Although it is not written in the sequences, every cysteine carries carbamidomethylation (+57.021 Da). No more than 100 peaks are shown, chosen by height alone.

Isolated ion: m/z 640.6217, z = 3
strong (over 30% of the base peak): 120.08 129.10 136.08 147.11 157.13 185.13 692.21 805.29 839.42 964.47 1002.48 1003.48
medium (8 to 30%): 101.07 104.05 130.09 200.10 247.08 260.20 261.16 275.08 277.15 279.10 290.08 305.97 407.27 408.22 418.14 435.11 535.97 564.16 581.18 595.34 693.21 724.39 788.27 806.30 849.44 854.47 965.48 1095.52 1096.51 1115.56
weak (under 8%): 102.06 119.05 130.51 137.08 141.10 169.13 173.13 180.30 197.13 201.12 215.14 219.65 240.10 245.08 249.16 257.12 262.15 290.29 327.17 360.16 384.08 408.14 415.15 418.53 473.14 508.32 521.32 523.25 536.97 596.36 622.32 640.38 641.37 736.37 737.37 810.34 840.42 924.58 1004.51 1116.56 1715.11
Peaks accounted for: imm. Q = 101.07, imm. E = 102.06, imm. F = 120.08, y1-H2O = 129.10, y1-NH3 = 130.09, imm. Y = 136.08, imm. Y iso1 = 137.08, y1 = 147.11, internal DE = 245.08, internal IY-CO = 249.16, y2 = 260.20, b2 = 275.08, internal IY = 277.15, internal YD = 279.10, internal CE = 290.08, y3 = 407.27, internal YDE = 408.14, internal CEQ = 418.14, b3 = 435.11, y4 = 508.32, b4 = 564.16, y5 = 595.34, b5 = 692.21, b5 iso1 = 693.21, y6 = 724.39, b6-NH3 = 788.27, b6 = 805.29, b6 iso1 = 806.30, y7 = 839.42, y7 iso1 = 840.42, y8 = 1002.48, y8 iso1 = 1003.48, y9 = 1115.56, y9 iso1 = 1116.56
ID: NCCEQIIYDESTFLK
Probability correct: 99%
Next best: none
Modifications: only the fixed ones
Molecular formula: C82H126N20O29S2
Calculated mass: 1918.8441 Da
Intensity explained: 64%
Observed mass: 1918.843 Da
Order not shown by the fragments: N1-C2

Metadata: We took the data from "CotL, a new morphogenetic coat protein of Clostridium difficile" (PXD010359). The material is from Clostridioides difficile 630. Recorded for this sample: strain: 630; material: spores; extract: total spore proteins, urea 8 M. The peptides result from digestion with trypsin. Precursors were fragmented using HCD; instrument: Q Exactive HF.